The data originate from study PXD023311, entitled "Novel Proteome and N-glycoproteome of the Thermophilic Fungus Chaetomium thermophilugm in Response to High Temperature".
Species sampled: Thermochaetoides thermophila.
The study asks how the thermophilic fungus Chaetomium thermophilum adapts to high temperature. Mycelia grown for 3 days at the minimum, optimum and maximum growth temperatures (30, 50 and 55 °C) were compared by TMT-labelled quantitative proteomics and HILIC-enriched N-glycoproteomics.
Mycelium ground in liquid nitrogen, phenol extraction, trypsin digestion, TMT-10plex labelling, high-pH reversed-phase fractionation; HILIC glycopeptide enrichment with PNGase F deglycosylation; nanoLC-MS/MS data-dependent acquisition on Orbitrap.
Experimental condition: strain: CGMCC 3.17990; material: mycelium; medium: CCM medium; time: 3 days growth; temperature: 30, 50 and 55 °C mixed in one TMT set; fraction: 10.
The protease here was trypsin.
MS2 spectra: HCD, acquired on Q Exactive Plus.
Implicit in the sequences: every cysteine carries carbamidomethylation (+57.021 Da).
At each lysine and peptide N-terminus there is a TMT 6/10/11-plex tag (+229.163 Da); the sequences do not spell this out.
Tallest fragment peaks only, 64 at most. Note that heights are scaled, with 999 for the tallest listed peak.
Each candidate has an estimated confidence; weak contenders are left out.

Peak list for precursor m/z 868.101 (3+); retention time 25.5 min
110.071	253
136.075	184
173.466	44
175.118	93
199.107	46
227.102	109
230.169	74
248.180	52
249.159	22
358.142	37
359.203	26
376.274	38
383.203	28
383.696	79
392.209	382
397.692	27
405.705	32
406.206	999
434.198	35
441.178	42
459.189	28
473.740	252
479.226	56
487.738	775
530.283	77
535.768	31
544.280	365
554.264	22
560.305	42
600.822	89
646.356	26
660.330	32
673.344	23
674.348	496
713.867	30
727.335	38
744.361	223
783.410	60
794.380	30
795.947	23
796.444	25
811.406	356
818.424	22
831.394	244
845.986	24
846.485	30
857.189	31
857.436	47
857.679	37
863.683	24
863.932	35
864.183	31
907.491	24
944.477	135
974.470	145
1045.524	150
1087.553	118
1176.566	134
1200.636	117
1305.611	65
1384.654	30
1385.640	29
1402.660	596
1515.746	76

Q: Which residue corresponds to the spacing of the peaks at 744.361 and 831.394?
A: The residue mass of serine (S) is 87.032, which matches the gap of 87.033.

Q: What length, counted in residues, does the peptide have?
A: The peptide is 21 residues long.

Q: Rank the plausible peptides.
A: VCANHYILPEMTLSPNVGSDR
Conf.: 99%

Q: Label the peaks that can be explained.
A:
immonium H: 110.071
immonium Y: 136.075
y1: 175.118
internal PE-CO: 199.107
internal PE: 227.102
tag ion: 230.169
internal PEM: 358.142
b5-NH3²⁺: 397.692
b5²⁺: 406.206
y4: 434.198
internal PEMT: 459.189
b6-NH3²⁺: 479.226
b6²⁺: 487.738
b7-NH3²⁺: 535.768
b7²⁺: 544.280
b3: 560.305
b8²⁺: 600.822
a4: 646.356
b4: 674.348
b10²⁺: 713.867
y7-NH3: 727.335
y7: 744.361
a5: 783.410
b5-NH3: 794.380
b5: 811.406
y8: 831.394
y9: 944.477
b6: 974.470
y10: 1045.524
b7: 1087.553
y11: 1176.566
b8: 1200.636
y12: 1305.611
y13-H2O: 1384.654
y13-NH3: 1385.640
y13: 1402.660
y14: 1515.746

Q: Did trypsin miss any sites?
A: Zero.

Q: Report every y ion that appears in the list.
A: y1, y4, y7, y8, y9, y10, y11, y12, y13 and y14.